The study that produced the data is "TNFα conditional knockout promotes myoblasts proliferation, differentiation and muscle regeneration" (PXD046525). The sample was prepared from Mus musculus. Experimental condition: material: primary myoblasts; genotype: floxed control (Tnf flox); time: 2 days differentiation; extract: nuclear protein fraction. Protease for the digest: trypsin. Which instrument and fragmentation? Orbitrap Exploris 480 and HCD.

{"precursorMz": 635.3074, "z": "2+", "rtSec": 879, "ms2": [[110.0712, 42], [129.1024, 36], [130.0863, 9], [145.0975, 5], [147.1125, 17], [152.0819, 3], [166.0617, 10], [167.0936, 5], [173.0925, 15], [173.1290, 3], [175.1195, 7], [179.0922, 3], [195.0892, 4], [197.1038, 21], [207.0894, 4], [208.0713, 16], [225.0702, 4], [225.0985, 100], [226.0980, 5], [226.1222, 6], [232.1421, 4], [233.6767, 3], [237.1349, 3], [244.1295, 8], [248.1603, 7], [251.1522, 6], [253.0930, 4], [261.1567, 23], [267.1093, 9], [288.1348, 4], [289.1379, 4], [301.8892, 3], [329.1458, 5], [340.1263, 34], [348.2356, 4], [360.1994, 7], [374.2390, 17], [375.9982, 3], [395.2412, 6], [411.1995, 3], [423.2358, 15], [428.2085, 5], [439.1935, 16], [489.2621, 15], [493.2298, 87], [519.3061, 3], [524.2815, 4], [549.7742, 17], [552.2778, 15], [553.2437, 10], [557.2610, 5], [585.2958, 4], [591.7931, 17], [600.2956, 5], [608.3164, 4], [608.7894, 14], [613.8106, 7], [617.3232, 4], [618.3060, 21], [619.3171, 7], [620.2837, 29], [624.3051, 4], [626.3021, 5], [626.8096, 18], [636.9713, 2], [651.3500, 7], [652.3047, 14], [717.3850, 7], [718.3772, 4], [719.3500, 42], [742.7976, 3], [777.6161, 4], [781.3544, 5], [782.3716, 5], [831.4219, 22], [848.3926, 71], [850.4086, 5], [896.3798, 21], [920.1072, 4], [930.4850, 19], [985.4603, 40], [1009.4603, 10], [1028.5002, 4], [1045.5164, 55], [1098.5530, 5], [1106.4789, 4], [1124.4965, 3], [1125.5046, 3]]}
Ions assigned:
m/z 147.1125: y1
m/z 261.1567: y2
m/z 374.2390: y3
m/z 489.2621: y4
m/z 618.3060: y5
m/z 717.3850: y6
m/z 831.4219: y7
m/z 930.4850: y8
m/z 1045.5164: y9
m/z 591.7931: y10(2+)
m/z 225.0985: b2
m/z 340.1263: b3
m/z 439.1935: b4
m/z 553.2437: b5
m/z 652.3047: b6
m/z 781.3544: b7
m/z 896.3798: b8
m/z 1009.4603: b9
m/z 129.1024: y1-H2O
m/z 130.0863: y1-NH3
m/z 244.1295: y2-NH3
m/z 600.2956: y5-H2O
m/z 1028.5002: y9-NH3
m/z 207.0894: b2-H2O
m/z 1106.4789: b10-NH3
m/z 197.1038: a2
m/z 411.1995: a4
m/z 626.3021: prec-H2O(2+)
m/z 253.0930: int. HD
m/z 329.1458: int. DVN
m/z 110.0712: imm. H
Peptide call: SHDVNVEDLNK
Match confidence: confident
Mods: none
Chemical formula: C52H84N16O21
Mass error: +0.4 ppm
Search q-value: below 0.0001
Source protein: Uveal autoantigen with coiled-coil domains and ankyrin repeats (Uaca, Q8CGB3)
Location: 758-768
Protein's organism: Mus musculus
Observed mass: 1268.600 Da
Residues the ladder does not order: none